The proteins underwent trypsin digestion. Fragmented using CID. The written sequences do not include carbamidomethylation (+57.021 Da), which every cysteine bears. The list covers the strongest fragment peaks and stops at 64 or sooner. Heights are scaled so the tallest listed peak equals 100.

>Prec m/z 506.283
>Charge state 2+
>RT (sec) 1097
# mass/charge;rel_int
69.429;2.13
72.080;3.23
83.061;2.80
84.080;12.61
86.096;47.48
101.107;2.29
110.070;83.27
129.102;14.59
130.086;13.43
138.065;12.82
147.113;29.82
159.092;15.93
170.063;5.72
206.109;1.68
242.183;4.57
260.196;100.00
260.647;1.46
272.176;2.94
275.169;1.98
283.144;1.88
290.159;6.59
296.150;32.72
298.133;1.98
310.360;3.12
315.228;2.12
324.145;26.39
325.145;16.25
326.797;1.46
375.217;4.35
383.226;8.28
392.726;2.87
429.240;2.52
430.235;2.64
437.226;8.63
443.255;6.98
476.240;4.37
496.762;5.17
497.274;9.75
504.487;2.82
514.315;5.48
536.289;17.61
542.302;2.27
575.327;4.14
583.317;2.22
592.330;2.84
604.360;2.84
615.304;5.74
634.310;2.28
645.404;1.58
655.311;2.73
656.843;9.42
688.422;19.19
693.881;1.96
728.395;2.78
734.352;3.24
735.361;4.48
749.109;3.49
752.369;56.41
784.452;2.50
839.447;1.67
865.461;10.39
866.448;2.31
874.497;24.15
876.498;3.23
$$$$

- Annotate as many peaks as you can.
  imm. V = 72.080, imm. K-NH3 = 84.080, imm. L/I = 86.096, imm. K = 101.107, imm. H = 110.070, y_1-H2O = 129.102, y_1-NH3 = 130.086, y_1 = 147.113, imm. W = 159.092, y_2-H2O = 242.183, y_2 = 260.196, a_2 = 296.150, b_2 = 324.145, y_3 = 375.217, y_7-NH3(2+) = 429.240, b_3 = 437.226, parent-H2O(2+) = 497.274, b_4 = 536.289, y_6 = 688.422, b_6-H2O = 734.352, b_6 = 752.369, b_7 = 865.461, y_7 = 874.497

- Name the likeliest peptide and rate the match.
  HWLVTDIK - 0.99

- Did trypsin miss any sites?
  No site was missed.

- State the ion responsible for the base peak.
  m/z: 260.196 | Ion: y_2 | Description: the last 2 residues (IK), charge 1+